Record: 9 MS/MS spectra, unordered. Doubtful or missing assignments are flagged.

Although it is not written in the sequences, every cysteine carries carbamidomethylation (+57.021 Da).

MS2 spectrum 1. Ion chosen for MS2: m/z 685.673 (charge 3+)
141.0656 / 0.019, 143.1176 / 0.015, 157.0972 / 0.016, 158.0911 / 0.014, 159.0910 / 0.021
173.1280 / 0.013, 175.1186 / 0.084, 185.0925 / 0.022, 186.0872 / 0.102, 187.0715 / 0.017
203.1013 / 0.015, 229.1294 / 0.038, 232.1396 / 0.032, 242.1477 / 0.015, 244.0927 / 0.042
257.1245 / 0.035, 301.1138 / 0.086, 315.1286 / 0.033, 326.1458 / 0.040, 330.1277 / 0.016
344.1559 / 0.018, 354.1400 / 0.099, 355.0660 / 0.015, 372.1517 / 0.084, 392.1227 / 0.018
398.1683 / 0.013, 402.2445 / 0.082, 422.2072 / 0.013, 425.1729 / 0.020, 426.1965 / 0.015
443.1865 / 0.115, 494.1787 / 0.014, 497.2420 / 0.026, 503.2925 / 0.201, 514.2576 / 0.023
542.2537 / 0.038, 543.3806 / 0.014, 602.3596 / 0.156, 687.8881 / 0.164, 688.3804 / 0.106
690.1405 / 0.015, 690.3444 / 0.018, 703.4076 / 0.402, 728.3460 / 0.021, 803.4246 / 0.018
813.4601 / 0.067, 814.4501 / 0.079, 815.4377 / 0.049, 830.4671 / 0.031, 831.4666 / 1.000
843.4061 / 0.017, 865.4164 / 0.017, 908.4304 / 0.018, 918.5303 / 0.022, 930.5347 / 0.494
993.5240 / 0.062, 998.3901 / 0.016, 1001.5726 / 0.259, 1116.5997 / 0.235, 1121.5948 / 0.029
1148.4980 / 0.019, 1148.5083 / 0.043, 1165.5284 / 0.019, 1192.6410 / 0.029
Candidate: DGAAGPGDGPAREALQSLSQR with an M+2 precursor
Assignment confidence: weak, 40%
Fragment annotation:
141.0656 / 0.019 (none), 143.1176 / 0.015 (none), 157.0972 / 0.016 (none), 158.0911 / 0.014 (y1-NH3), 159.0910 / 0.021 (none)
173.1280 / 0.013 (none), 175.1186 / 0.084 (y1), 185.0925 / 0.022 (none), 186.0872 / 0.102 (none), 187.0715 / 0.017 (none)
203.1013 / 0.015 (none), 229.1294 / 0.038 (none), 232.1396 / 0.032 (none), 242.1477 / 0.015 (none), 244.0927 / 0.042 (b3)
257.1245 / 0.035 (int. GAAG), 301.1138 / 0.086 (none), 315.1286 / 0.033 (b4), 326.1458 / 0.040 (none), 330.1277 / 0.016 (none)
344.1559 / 0.018 (a5), 354.1400 / 0.099 (b5-H2O), 355.0660 / 0.015 (none), 372.1517 / 0.084 (b5), 392.1227 / 0.018 (none)
398.1683 / 0.013 (none), 402.2445 / 0.082 (none), 422.2072 / 0.013 (none), 425.1729 / 0.020 (none), 426.1965 / 0.015 (none)
443.1865 / 0.115 (none), 494.1787 / 0.014 (none), 497.2420 / 0.026 (none), 503.2925 / 0.201 (y4), 514.2576 / 0.023 (none)
542.2537 / 0.038 (none), 543.3806 / 0.014 (none), 602.3596 / 0.156 (none), 687.8881 / 0.164 (none), 688.3804 / 0.106 (none)
690.1405 / 0.015 (none), 690.3444 / 0.018 (none), 703.4076 / 0.402 (none), 728.3460 / 0.021 (none), 803.4246 / 0.018 (none)
813.4601 / 0.067 (y7-H2O), 814.4501 / 0.079 (none), 815.4377 / 0.049 (none), 830.4671 / 0.031 (none), 831.4666 / 1.000 (y7)
843.4061 / 0.017 (none), 865.4164 / 0.017 (none), 908.4304 / 0.018 (none), 918.5303 / 0.022 (none), 930.5347 / 0.494 (none)
993.5240 / 0.062 (none), 998.3901 / 0.016 (none), 1001.5726 / 0.259 (none), 1116.5997 / 0.235 (none), 1121.5948 / 0.029 (none)
1148.4980 / 0.019 (none), 1148.5083 / 0.043 (none), 1165.5284 / 0.019 (none), 1192.6410 / 0.029 (none)

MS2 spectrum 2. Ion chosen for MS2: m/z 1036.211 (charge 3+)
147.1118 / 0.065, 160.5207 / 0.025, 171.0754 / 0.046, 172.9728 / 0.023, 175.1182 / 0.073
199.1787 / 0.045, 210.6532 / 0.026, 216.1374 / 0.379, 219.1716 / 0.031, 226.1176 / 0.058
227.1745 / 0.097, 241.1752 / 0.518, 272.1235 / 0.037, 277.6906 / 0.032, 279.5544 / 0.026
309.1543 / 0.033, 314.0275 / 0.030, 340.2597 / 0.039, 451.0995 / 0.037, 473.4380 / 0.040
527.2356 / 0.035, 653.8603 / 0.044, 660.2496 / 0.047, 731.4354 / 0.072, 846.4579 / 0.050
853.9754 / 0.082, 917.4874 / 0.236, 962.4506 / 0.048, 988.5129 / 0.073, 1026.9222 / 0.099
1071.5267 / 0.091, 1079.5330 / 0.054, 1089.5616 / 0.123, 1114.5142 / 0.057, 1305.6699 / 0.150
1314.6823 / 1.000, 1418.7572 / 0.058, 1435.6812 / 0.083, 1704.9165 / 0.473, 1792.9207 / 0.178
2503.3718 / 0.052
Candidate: LLIPERDPLEEIAESSPQTAAN[Deamidated]SAAELLK
Assignment confidence: strong, 90%
Mods: deamidation on N22 | Theoretical neutral mass: 3105.6081 Da | Source protein: Tensin-3 (TNS3, Q68CZ2) | Residues whose order the peaks leave open: P4-I12, A13-S16, P17-Q18, S23-L28
Fragment annotation:
147.1118 / 0.065 (y1), 160.5207 / 0.025 (none), 171.0754 / 0.046 (none), 172.9728 / 0.023 (none), 175.1182 / 0.073 (none)
199.1787 / 0.045 (a2), 210.6532 / 0.026 (none), 216.1374 / 0.379 (none), 219.1716 / 0.031 (none), 226.1176 / 0.058 (int. PQ)
227.1745 / 0.097 (b2), 241.1752 / 0.518 (none), 272.1235 / 0.037 (int. SSP), 277.6906 / 0.032 (none), 279.5544 / 0.026 (none)
309.1543 / 0.033 (none), 314.0275 / 0.030 (none), 340.2597 / 0.039 (b3), 451.0995 / 0.037 (none), 473.4380 / 0.040 (none)
527.2356 / 0.035 (none), 653.8603 / 0.044 (none), 660.2496 / 0.047 (none), 731.4354 / 0.072 (y7), 846.4579 / 0.050 (y8)
853.9754 / 0.082 (none), 917.4874 / 0.236 (y9), 962.4506 / 0.048 (none), 988.5129 / 0.073 (y10), 1026.9222 / 0.099 (none)
1071.5267 / 0.091 (none), 1079.5330 / 0.054 (none), 1089.5616 / 0.123 (y11), 1114.5142 / 0.057 (none), 1305.6699 / 0.150 (none)
1314.6823 / 1.000 (y13), 1418.7572 / 0.058 (b12), 1435.6812 / 0.083 (none), 1704.9165 / 0.473 (none), 1792.9207 / 0.178 (b16)
2503.3718 / 0.052 (none)

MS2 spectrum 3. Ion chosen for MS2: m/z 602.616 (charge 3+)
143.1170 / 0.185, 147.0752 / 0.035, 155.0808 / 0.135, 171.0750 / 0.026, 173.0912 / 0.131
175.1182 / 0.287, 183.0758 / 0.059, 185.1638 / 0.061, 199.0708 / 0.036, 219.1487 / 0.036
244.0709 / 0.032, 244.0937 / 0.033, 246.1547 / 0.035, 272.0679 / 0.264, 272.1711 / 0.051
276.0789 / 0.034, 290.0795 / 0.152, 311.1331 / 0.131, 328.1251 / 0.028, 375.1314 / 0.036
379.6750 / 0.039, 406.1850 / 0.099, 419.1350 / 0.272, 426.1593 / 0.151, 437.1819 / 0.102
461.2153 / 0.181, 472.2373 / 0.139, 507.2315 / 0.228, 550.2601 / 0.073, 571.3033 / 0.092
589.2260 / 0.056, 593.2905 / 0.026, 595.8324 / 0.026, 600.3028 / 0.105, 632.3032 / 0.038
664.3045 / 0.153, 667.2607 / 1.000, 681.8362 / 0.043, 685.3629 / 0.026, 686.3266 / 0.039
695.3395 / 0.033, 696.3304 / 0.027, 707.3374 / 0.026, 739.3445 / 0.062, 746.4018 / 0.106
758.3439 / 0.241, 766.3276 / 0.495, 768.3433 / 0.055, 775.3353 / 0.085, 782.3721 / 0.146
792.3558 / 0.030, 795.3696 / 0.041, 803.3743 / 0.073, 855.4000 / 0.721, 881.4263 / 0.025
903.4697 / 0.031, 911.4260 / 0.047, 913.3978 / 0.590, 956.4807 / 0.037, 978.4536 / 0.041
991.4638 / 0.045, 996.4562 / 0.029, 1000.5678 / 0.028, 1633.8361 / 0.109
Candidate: unidentified

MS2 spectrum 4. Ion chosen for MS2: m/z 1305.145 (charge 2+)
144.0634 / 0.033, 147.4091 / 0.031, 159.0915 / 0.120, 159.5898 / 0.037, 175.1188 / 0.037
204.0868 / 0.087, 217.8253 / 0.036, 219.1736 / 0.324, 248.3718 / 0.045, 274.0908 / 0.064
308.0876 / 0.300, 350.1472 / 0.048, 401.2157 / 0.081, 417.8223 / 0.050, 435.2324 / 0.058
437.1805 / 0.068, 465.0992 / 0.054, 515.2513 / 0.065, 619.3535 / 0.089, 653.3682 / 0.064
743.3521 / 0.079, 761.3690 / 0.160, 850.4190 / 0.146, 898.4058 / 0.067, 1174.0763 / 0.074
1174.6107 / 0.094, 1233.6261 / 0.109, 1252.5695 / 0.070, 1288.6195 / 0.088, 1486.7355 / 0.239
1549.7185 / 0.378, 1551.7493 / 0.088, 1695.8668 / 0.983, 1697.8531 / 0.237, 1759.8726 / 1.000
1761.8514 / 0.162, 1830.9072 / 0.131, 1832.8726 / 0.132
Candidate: SYWLASAAPLPMM[Oxidation]PLSEEAIRPY
Assignment confidence: weak, 45%
Alternative assignments: SYWLASAAPLPM[Oxidation]MPLSEEAIRPY, very weak, 35%; SYWLASAAPLP[Oxidation]MMPLSEEAIRPY, very weak, 10%
The site of the modification is ambiguous.
Source protein: Collagen alpha-4(IV) chain (COL4A4, P53420)
Fragment annotation for the first candidate:
144.0634 / 0.033 (none), 147.4091 / 0.031 (none), 159.0915 / 0.120 (imm W), 159.5898 / 0.037 (none), 175.1188 / 0.037 (none)
204.0868 / 0.087 (none), 217.8253 / 0.036 (none), 219.1736 / 0.324 (none), 248.3718 / 0.045 (none), 274.0908 / 0.064 (none)
308.0876 / 0.300 (none), 350.1472 / 0.048 (none), 401.2157 / 0.081 (none), 417.8223 / 0.050 (none), 435.2324 / 0.058 (y3)
437.1805 / 0.068 (b3), 465.0992 / 0.054 (none), 515.2513 / 0.065 (none), 619.3535 / 0.089 (y5), 653.3682 / 0.064 (none)
743.3521 / 0.079 (none), 761.3690 / 0.160 (b7-H2O), 850.4190 / 0.146 (b8), 898.4058 / 0.067 (none), 1174.0763 / 0.074 (none)
1174.6107 / 0.094 (y10), 1233.6261 / 0.109 (none), 1252.5695 / 0.070 (none), 1288.6195 / 0.088 (b12), 1486.7355 / 0.239 (none)
1549.7185 / 0.378 (y13), 1551.7493 / 0.088 (none), 1695.8668 / 0.983 (y15-CH4SO), 1697.8531 / 0.237 (none), 1759.8726 / 1.000 (y15)
1761.8514 / 0.162 (none), 1830.9072 / 0.131 (y16), 1832.8726 / 0.132 (none)

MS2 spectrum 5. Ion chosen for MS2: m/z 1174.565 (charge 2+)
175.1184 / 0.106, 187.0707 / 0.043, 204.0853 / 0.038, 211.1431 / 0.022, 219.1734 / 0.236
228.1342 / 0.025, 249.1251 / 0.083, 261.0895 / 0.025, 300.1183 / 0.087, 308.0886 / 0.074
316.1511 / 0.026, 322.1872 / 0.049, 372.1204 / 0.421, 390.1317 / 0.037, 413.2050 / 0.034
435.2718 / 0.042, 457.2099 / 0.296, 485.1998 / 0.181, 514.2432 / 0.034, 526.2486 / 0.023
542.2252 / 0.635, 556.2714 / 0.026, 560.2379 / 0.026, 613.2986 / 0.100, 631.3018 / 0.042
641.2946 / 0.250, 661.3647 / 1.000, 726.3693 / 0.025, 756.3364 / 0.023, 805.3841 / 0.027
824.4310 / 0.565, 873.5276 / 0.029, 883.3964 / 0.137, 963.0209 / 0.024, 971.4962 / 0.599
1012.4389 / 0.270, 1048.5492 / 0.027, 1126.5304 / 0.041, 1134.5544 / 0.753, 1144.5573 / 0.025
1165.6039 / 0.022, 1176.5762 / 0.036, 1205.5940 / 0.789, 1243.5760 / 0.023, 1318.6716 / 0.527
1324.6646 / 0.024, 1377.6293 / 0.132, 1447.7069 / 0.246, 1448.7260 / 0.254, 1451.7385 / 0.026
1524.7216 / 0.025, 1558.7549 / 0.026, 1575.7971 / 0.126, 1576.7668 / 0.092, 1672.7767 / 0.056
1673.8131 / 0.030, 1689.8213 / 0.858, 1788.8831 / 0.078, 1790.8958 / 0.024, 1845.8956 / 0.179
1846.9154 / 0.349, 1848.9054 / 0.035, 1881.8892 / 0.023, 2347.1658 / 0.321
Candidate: EPM[Dioxidation]IGVNQELAYFYPELFR
Assignment confidence: strong, 90%
Mods: dioxidation on M3 | Theoretical neutral mass: 2347.1195 Da | Source protein: Alpha-S1-casein (CSN1S1, P02662) | Residues whose order the peaks leave open: E1-M3, P15-E16
Fragment annotation:
175.1184 / 0.106 (y1), 187.0707 / 0.043 (none), 204.0853 / 0.038 (none), 211.1431 / 0.022 (none), 219.1734 / 0.236 (none)
228.1342 / 0.025 (none), 249.1251 / 0.083 (none), 261.0895 / 0.025 (int. PM[Dioxidation]), 300.1183 / 0.087 (none), 308.0886 / 0.074 (none)
316.1511 / 0.026 (none), 322.1872 / 0.049 (y2), 372.1204 / 0.421 (b3-H2O), 390.1317 / 0.037 (b3), 413.2050 / 0.034 (none)
435.2718 / 0.042 (y3), 457.2099 / 0.296 (none), 485.1998 / 0.181 (b4-H2O), 514.2432 / 0.034 (none), 526.2486 / 0.023 (none)
542.2252 / 0.635 (b5-H2O), 556.2714 / 0.026 (none), 560.2379 / 0.026 (b5), 613.2986 / 0.100 (none), 631.3018 / 0.042 (none)
641.2946 / 0.250 (b6-H2O), 661.3647 / 1.000 (y5), 726.3693 / 0.025 (none), 756.3364 / 0.023 (none), 805.3841 / 0.027 (none)
824.4310 / 0.565 (y6), 873.5276 / 0.029 (none), 883.3964 / 0.137 (b8-H2O), 963.0209 / 0.024 (none), 971.4962 / 0.599 (y7)
1012.4389 / 0.270 (b9-H2O), 1048.5492 / 0.027 (none), 1126.5304 / 0.041 (none), 1134.5544 / 0.753 (y8), 1144.5573 / 0.025 (none)
1165.6039 / 0.022 (none), 1176.5762 / 0.036 (none), 1205.5940 / 0.789 (y9), 1243.5760 / 0.023 (none), 1318.6716 / 0.527 (y10)
1324.6646 / 0.024 (none), 1377.6293 / 0.132 (b12), 1447.7069 / 0.246 (y11), 1448.7260 / 0.254 (none), 1451.7385 / 0.026 (none)
1524.7216 / 0.025 (b13), 1558.7549 / 0.026 (y12-NH3), 1575.7971 / 0.126 (y12), 1576.7668 / 0.092 (none), 1672.7767 / 0.056 (y13-NH3)
1673.8131 / 0.030 (none), 1689.8213 / 0.858 (y13), 1788.8831 / 0.078 (y14), 1790.8958 / 0.024 (none), 1845.8956 / 0.179 (y15)
1846.9154 / 0.349 (none), 1848.9054 / 0.035 (none), 1881.8892 / 0.023 (none), 2347.1658 / 0.321 (none)

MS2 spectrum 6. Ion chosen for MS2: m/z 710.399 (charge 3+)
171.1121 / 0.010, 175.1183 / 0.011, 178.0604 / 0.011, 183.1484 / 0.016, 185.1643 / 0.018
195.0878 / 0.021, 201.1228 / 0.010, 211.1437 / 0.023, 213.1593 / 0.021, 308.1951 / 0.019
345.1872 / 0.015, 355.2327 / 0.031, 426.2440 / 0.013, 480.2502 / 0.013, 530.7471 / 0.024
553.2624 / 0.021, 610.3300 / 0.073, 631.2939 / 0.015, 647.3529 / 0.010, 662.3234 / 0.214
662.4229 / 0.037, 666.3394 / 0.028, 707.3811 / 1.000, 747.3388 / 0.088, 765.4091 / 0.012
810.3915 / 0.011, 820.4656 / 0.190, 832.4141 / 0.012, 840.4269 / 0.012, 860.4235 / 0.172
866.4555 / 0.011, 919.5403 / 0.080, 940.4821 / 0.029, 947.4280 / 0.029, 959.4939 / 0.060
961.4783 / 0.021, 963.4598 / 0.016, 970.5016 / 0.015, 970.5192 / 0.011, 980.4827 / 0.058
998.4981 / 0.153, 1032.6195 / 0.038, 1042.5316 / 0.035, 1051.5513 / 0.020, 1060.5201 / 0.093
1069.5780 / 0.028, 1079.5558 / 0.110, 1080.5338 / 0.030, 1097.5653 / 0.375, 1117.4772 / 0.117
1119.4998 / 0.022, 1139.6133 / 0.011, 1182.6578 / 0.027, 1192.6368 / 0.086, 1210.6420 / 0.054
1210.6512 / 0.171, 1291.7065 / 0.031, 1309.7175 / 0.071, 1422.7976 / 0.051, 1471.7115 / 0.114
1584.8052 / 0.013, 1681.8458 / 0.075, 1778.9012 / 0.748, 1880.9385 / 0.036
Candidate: no confident match

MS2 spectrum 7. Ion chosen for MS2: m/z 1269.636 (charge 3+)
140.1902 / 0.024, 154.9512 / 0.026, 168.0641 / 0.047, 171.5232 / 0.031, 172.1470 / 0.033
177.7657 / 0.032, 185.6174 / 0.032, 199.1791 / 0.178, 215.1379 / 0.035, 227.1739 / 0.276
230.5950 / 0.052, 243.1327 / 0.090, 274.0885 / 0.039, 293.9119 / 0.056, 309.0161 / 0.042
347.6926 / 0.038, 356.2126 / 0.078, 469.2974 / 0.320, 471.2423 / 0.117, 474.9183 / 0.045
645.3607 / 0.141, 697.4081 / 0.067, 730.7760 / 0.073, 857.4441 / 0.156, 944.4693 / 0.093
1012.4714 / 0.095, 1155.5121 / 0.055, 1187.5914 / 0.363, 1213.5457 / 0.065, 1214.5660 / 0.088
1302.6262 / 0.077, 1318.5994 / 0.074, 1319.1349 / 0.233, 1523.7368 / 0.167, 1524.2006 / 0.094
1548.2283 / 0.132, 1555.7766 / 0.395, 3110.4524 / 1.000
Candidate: LILELDPTFEPIPTHM[Oxidation]NALGSQAN[Deamidated]GSVSPDSVGGGLR
Assignment confidence: weak, 60%
Fragment annotation:
140.1902 / 0.024 (none), 154.9512 / 0.026 (none), 168.0641 / 0.047 (none), 171.5232 / 0.031 (none), 172.1470 / 0.033 (none)
177.7657 / 0.032 (none), 185.6174 / 0.032 (none), 199.1791 / 0.178 (a2), 215.1379 / 0.035 (int. LE-CO), 227.1739 / 0.276 (b2)
230.5950 / 0.052 (none), 243.1327 / 0.090 (int. LE), 274.0885 / 0.039 (none), 293.9119 / 0.056 (none), 309.0161 / 0.042 (none)
347.6926 / 0.038 (none), 356.2126 / 0.078 (int. ILE), 469.2974 / 0.320 (b4), 471.2423 / 0.117 (int. LELD), 474.9183 / 0.045 (none)
645.3607 / 0.141 (y7), 697.4081 / 0.067 (b6), 730.7760 / 0.073 (none), 857.4441 / 0.156 (y9), 944.4693 / 0.093 (y10)
1012.4714 / 0.095 (none), 1155.5121 / 0.055 (none), 1187.5914 / 0.363 (y13), 1213.5457 / 0.065 (y25^2+), 1214.5660 / 0.088 (none)
1302.6262 / 0.077 (y14), 1318.5994 / 0.074 (none), 1319.1349 / 0.233 (none), 1523.7368 / 0.167 (none), 1524.2006 / 0.094 (none)
1548.2283 / 0.132 (none), 1555.7766 / 0.395 (none), 3110.4524 / 1.000 (y31)

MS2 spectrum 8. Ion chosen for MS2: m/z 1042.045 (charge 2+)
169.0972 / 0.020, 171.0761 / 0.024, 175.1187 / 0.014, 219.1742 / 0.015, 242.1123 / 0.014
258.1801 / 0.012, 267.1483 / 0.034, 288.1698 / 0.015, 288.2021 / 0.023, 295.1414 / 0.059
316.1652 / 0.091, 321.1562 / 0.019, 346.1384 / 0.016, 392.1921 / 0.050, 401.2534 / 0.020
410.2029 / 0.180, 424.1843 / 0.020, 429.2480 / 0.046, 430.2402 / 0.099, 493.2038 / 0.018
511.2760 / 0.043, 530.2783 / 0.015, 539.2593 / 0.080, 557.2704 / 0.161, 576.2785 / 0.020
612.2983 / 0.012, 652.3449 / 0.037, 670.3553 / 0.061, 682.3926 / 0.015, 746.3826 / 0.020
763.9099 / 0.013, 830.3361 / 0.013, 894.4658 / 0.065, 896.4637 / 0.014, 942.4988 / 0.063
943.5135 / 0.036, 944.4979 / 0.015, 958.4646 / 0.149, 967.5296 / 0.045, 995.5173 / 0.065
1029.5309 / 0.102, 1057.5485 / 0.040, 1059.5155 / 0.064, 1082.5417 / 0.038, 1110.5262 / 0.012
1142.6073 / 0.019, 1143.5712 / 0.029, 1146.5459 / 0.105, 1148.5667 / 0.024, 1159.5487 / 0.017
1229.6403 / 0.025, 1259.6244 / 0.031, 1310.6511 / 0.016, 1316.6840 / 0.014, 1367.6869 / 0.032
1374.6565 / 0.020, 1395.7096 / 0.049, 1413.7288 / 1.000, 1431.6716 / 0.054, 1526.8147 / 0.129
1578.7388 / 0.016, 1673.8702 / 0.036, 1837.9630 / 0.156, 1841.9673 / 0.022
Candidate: [Delta:H(2)C(2)]-GGTPAFLPSSLSPQSSLPASR
Assignment confidence: strong, 85%
Mods: an acetaldehyde adduct on the N-terminus | Theoretical neutral mass: 2082.0746 Da | Source protein: PDZ and LIM domain protein 2 (PDLIM2, Q96JY6) | Residues whose order the peaks leave open: G1-T3, P4-A5, P13-L17, P18-S20
Fragment annotation:
169.0972 / 0.020 (int. PA), 171.0761 / 0.024 (none), 175.1187 / 0.014 (y1), 219.1742 / 0.015 (none), 242.1123 / 0.014 (b3)
258.1801 / 0.012 (none), 267.1483 / 0.034 (none), 288.1698 / 0.015 (none), 288.2021 / 0.023 (none), 295.1414 / 0.059 (none)
316.1652 / 0.091 (int. PAF), 321.1562 / 0.019 (b4-H2O), 346.1384 / 0.016 (none), 392.1921 / 0.050 (b5-H2O), 401.2534 / 0.020 (none)
410.2029 / 0.180 (b5), 424.1843 / 0.020 (none), 429.2480 / 0.046 (int. PAFL), 430.2402 / 0.099 (y4), 493.2038 / 0.018 (none)
511.2760 / 0.043 (none), 530.2783 / 0.015 (none), 539.2593 / 0.080 (b6-H2O), 557.2704 / 0.161 (b6), 576.2785 / 0.020 (none)
612.2983 / 0.012 (none), 652.3449 / 0.037 (b7-H2O), 670.3553 / 0.061 (b7), 682.3926 / 0.015 (none), 746.3826 / 0.020 (none)
763.9099 / 0.013 (y15^2+), 830.3361 / 0.013 (none), 894.4658 / 0.065 (none), 896.4637 / 0.014 (none), 942.4988 / 0.063 (y9)
943.5135 / 0.036 (none), 944.4979 / 0.015 (none), 958.4646 / 0.149 (none), 967.5296 / 0.045 (none), 995.5173 / 0.065 (none)
1029.5309 / 0.102 (y10), 1057.5485 / 0.040 (none), 1059.5155 / 0.064 (none), 1082.5417 / 0.038 (none), 1110.5262 / 0.012 (none)
1142.6073 / 0.019 (y11), 1143.5712 / 0.029 (none), 1146.5459 / 0.105 (none), 1148.5667 / 0.024 (none), 1159.5487 / 0.017 (none)
1229.6403 / 0.025 (y12), 1259.6244 / 0.031 (none), 1310.6511 / 0.016 (none), 1316.6840 / 0.014 (y13), 1367.6869 / 0.032 (none)
1374.6565 / 0.020 (none), 1395.7096 / 0.049 (y14-H2O), 1413.7288 / 1.000 (y14), 1431.6716 / 0.054 (none), 1526.8147 / 0.129 (y15)
1578.7388 / 0.016 (none), 1673.8702 / 0.036 (y16), 1837.9630 / 0.156 (none), 1841.9673 / 0.022 (y18)

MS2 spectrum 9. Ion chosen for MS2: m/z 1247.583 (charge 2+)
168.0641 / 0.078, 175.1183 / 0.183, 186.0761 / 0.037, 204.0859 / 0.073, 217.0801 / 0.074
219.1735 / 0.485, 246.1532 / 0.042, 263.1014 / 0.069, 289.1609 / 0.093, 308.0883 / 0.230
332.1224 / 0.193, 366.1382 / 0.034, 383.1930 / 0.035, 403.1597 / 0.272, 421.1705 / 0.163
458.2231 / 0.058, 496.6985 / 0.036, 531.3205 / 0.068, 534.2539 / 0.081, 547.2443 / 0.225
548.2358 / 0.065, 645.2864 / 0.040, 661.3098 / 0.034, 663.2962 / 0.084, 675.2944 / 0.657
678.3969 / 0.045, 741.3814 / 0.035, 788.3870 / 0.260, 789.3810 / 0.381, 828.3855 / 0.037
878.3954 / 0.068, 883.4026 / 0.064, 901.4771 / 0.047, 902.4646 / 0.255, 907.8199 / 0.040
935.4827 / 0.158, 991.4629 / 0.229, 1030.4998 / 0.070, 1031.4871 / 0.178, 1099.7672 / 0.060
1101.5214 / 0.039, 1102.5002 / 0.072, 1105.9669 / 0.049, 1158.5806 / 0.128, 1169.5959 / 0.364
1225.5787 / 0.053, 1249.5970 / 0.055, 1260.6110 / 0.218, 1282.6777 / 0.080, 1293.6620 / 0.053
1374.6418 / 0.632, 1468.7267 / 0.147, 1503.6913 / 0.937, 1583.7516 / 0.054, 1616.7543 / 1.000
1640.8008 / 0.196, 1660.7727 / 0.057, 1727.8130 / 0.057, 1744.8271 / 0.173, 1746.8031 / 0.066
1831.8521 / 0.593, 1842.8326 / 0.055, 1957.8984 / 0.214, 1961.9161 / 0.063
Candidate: DFSALESQLQ[Deamidated]DTQELLQEENR
Assignment confidence: strong, 95%
Mods: deamidation on Q10 | Theoretical neutral mass: 2493.1507 Da | Source protein: Myosin-9 (MYH9, P35579) | Residues whose order the peaks leave open: D1-F2, S3-A4, D11-T12
Fragment annotation:
168.0641 / 0.078 (none), 175.1183 / 0.183 (y1), 186.0761 / 0.037 (none), 204.0859 / 0.073 (none), 217.0801 / 0.074 (int. ES)
219.1735 / 0.485 (none), 246.1532 / 0.042 (none), 263.1014 / 0.069 (b2), 289.1609 / 0.093 (y2), 308.0883 / 0.230 (none)
332.1224 / 0.193 (b3-H2O), 366.1382 / 0.034 (none), 383.1930 / 0.035 (none), 403.1597 / 0.272 (b4-H2O), 421.1705 / 0.163 (b4)
458.2231 / 0.058 (int. LESQ), 496.6985 / 0.036 (none), 531.3205 / 0.068 (none), 534.2539 / 0.081 (b5), 547.2443 / 0.225 (y4)
548.2358 / 0.065 (none), 645.2864 / 0.040 (b6-H2O), 661.3098 / 0.034 (none), 663.2962 / 0.084 (b6), 675.2944 / 0.657 (y5)
678.3969 / 0.045 (none), 741.3814 / 0.035 (none), 788.3870 / 0.260 (y6), 789.3810 / 0.381 (none), 828.3855 / 0.037 (none)
878.3954 / 0.068 (b8), 883.4026 / 0.064 (none), 901.4771 / 0.047 (y7), 902.4646 / 0.255 (none), 907.8199 / 0.040 (none)
935.4827 / 0.158 (none), 991.4629 / 0.229 (b9), 1030.4998 / 0.070 (y8), 1031.4871 / 0.178 (none), 1099.7672 / 0.060 (none)
1101.5214 / 0.039 (none), 1102.5002 / 0.072 (b10-H2O), 1105.9669 / 0.049 (none), 1158.5806 / 0.128 (y9), 1169.5959 / 0.364 (none)
1225.5787 / 0.053 (none), 1249.5970 / 0.055 (none), 1260.6110 / 0.218 (none), 1282.6777 / 0.080 (none), 1293.6620 / 0.053 (none)
1374.6418 / 0.632 (y11), 1468.7267 / 0.147 (none), 1503.6913 / 0.937 (y12), 1583.7516 / 0.054 (none), 1616.7543 / 1.000 (y13)
1640.8008 / 0.196 (none), 1660.7727 / 0.057 (none), 1727.8130 / 0.057 (y14-NH3), 1744.8271 / 0.173 (y14), 1746.8031 / 0.066 (none)
1831.8521 / 0.593 (y15), 1842.8326 / 0.055 (none), 1957.8984 / 0.214 (none), 1961.9161 / 0.063 (none)

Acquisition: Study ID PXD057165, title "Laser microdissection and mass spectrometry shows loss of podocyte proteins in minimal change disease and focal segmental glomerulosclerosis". Species of origin: Homo sapiens. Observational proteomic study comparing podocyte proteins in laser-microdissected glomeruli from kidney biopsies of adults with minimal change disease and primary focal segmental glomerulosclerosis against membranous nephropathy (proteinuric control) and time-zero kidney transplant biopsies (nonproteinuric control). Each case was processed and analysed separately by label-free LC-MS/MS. Protein digestion was performed with trypsin. The spectra were recorded on Q Exactive.